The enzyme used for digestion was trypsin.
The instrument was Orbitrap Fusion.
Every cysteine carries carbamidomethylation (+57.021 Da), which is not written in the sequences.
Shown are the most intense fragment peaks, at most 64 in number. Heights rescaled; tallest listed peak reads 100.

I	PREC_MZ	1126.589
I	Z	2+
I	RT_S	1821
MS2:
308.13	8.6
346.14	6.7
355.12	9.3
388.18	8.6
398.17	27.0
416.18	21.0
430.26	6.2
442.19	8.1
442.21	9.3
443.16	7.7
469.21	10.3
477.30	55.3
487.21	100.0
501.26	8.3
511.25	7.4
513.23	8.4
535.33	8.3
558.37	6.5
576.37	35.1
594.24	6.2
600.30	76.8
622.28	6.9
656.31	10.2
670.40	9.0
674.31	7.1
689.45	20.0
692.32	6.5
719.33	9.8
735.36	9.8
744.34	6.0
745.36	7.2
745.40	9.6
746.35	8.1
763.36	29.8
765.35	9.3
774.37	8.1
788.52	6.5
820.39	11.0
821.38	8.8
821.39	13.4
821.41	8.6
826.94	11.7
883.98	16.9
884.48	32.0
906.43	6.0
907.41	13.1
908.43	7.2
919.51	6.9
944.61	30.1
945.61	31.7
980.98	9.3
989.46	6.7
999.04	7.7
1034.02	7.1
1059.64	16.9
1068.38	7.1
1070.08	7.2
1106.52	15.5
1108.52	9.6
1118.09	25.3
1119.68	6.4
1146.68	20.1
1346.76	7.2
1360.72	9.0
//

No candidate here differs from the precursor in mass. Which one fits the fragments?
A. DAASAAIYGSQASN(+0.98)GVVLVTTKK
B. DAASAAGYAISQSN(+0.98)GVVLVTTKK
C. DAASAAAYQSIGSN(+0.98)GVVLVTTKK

The answer is A, DAASAAIYGSQASN(+0.98)GVVLVTTKK. For the b and y ions, the match counts are 16 for A, 10 for B and 10 for C.

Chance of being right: 0.99
Matched peaks:
477.30 → y4
576.37 → y5
689.45 → y6
788.52 → y7
944.61 → y9
1059.64 → y10
1146.68 → y11
745.40 → y15(2+)
826.94 → y16(2+)
416.18 → b5
487.21 → b6
600.30 → b7
763.36 → b8
820.39 → b9
907.41 → b10
1106.52 → b12
558.37 → y5-H2O
398.17 → b5-H2O
469.21 → b6-H2O
745.36 → b8-H2O
1118.09 → precursor-NH3(2+)
430.26 → int(VTTK)
945.61 → y9 iso1